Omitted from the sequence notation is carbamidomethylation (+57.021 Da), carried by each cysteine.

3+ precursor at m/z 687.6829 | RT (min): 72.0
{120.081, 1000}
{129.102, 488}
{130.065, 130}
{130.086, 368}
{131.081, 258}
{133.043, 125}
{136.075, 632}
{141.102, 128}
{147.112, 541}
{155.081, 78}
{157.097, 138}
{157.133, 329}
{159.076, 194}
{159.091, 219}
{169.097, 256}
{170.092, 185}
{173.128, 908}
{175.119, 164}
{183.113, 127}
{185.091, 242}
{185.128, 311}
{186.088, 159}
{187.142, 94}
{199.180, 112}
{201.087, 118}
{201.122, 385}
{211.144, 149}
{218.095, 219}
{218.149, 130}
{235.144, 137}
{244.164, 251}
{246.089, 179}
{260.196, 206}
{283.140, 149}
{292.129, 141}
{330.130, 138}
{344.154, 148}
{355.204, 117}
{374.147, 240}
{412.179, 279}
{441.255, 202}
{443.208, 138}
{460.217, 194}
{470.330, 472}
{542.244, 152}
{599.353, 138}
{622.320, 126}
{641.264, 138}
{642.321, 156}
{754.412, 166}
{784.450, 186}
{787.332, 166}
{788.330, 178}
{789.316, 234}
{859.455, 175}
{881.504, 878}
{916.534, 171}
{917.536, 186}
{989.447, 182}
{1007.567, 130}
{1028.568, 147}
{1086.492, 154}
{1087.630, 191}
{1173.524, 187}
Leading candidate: NMQPAYQVTFPGQEPILK - 0.99
Modified residues: none
Molecular formula: C94H145N23O27S
Theoretical neutral mass: 2060.0401 Da
Cleavages seen: 9 of 17
Protein match: Eukaryotic translation initiation factor 2D (Eif2d, Q61211)
Residues: 454-471
Organism: Mus musculus
Precursor neutral mass: 2060.027 Da
Order not fixed by the main ion series: N1-M2, P4-T9, G12-E14
Matched peaks:
mz,ion
120.081,imm F
881.504,y(8)
136.075,imm Y
147.112,y(1)
129.102,y(1)-H2O
470.330,y(4)
130.086,y(1)-NH3
412.179,int. PGQE
374.147,b(3)
218.095,a(2)
260.196,y(2)
441.255,y(8)++
460.217,int. QPAY
784.450,y(7)
246.089,b(2)
283.140,int. PGQ
1028.568,y(9)
622.320,int. PGQEPI
187.142,y(3)++

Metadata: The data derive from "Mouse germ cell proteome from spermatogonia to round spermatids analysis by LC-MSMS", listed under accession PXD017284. Sample origin: Mus musculus. Sample details: material: male germ cells; fraction: fraction 4. Proteolysis: trypsin. The spectra come from Q Exactive HF, and fragmentation was by HCD.